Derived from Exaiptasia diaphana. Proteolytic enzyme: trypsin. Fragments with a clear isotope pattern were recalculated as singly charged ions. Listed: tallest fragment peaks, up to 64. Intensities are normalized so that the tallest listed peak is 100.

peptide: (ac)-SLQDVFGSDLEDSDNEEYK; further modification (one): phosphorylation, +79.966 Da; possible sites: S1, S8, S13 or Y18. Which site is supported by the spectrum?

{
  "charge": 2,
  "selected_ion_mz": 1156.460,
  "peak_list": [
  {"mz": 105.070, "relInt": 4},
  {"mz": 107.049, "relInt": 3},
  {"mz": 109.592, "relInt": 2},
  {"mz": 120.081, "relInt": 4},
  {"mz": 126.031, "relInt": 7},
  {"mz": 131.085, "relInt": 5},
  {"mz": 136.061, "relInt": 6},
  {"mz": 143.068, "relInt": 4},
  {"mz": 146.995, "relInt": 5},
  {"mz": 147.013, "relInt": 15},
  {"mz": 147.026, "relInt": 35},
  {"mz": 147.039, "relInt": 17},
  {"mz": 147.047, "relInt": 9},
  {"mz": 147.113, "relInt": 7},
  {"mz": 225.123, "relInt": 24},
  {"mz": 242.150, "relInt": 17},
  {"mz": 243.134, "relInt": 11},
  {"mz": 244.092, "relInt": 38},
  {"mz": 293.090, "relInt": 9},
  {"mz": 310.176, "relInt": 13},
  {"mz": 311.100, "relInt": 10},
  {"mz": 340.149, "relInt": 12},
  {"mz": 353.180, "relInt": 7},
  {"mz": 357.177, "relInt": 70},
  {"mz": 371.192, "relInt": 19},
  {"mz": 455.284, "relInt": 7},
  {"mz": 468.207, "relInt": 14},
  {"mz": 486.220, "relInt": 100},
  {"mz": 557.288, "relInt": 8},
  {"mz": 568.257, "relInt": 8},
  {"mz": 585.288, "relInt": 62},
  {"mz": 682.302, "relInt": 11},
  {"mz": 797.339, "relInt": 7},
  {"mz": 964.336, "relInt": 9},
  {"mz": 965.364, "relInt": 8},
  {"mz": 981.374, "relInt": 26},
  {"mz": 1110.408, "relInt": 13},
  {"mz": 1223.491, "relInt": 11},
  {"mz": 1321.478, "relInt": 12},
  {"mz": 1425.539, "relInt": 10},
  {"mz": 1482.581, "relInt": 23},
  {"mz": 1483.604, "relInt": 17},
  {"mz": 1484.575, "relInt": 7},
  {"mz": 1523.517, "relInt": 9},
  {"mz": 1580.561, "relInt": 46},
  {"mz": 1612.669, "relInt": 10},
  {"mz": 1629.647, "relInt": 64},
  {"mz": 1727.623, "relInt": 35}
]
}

Agreement with y7 at 964.336 and y10 at 1321.478 is found for S13 but not for S8. y2 at 310.176, y5 at 682.302 and y6 at 797.339 can be matched with the modification on S13, but not with it on Y18. b4 at 486.220, b5 at 585.288 and y13 at 1580.561 can be matched with the modification on S13, but not with it on S1. Site assignment: S13 ((ac)-SLQDVFGSDLEDS(ph)DNEEYK).

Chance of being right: 99%
Interpreted peaks: 147.113 (y1) | 310.176 (y2) | 568.257 (y4) | 682.302 (y5) | 797.339 (y6) | 964.336 (y7) | 1321.478 (y10) | 1580.561 (y13) | 1727.623 (y14) | 243.134 (b2) | 371.192 (b3) | 486.220 (b4) | 585.288 (b5) | 981.374 (y8-H3PO4) | 1110.408 (y9-H3PO4) | 1223.491 (y10-H3PO4) | 1482.581 (y13-H3PO4) | 1629.647 (y14-H3PO4) | 225.123 (b2-H2O) | 353.180 (b3-H2O) | 468.207 (b4-H2O) | 557.288 (a5) | 242.150 (int(LQ)) | 244.092 (int(QD)) | 357.177 (int(LQD)) | 120.081 (F immonium)